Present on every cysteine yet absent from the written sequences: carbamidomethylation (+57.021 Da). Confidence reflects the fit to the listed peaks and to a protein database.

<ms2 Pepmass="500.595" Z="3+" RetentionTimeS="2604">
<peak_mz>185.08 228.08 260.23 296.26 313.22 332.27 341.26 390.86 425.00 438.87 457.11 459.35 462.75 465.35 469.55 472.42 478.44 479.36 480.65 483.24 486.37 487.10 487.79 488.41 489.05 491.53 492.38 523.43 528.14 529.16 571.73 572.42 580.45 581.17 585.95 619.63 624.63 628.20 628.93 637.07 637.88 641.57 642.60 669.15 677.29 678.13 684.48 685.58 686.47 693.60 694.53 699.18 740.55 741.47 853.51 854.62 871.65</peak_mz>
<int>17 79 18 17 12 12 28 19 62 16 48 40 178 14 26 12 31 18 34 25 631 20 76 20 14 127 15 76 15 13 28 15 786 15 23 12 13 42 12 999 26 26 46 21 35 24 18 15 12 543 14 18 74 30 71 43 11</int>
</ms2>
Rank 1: [Carbamyl]-ALINAGHRYENAK, 0.80
Precursor neutral mass: 1498.763 Da
Ion assignments:
* 228.08 = b2
* 341.26 = b3
* 459.35 = y7++
* 462.75 = y12+++
* 487.79 = y8++
* 523.43 = y9++
* 580.45 = y10++
* 637.07 = y11++
* 677.29 = b12++
* 693.60 = y12++

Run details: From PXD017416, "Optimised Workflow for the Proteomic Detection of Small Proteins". Species: Bacillus subtilis subsp. subtilis str. 168. The proteins were cleaved with trypsin. Fragmentation by CID. Low-resolution MS/MS; allow 0.5 m/z on fragment masses.